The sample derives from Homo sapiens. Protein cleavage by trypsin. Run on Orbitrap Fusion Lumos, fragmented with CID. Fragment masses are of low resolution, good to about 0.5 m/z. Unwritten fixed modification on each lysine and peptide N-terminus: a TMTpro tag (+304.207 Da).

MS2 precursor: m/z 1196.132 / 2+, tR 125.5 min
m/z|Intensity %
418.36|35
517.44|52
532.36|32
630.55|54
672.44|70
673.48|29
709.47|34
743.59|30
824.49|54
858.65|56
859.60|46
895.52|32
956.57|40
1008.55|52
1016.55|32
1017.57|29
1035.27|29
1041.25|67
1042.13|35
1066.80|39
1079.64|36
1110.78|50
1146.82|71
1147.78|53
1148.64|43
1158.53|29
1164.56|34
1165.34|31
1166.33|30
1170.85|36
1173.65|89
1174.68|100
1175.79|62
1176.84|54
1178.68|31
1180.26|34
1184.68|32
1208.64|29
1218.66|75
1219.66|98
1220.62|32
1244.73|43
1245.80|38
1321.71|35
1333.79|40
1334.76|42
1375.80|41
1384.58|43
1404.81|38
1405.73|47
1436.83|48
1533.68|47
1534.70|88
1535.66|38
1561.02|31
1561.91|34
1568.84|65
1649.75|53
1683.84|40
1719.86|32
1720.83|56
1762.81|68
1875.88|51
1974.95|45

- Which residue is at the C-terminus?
  Arginine (R).

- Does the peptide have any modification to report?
  No.

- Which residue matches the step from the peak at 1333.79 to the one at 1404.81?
  Subtraction gives 71.02, which matches the residue mass of alanine (A) (71.04).

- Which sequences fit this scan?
  LVILDEADAMTQDAQNALR
Reliability: firm, 99%

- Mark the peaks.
  418.36 (b(1)+) | 517.44 (b(2)+) | 630.55 (b(3)+) | 672.44 (y(6)+) | 673.48 (y(6)+ 13C) | 743.59 (b(4)+) | 858.65 (b(5)+) | 1016.55 (y(9)+) | 1173.65 (b(8)+) | 1218.66 (y(11)+) | 1244.73 (b(9)+) | 1245.80 (b(9)+ 13C) | 1333.79 (y(12)+) | 1334.76 (y(12)+ 13C) | 1375.80 (b(10)+) | 1404.81 (y(13)+) | 1533.68 (y(14)+) | 1719.86 (b(13)+)

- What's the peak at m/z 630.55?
  At m/z 630.55 the ion is b(3)+, which denotes the first 3 residues (LVI), charge 1+.

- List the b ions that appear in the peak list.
  b1, b2, b3, b4, b5, b8, b9, b10 and b13.

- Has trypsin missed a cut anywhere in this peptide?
  No site was missed.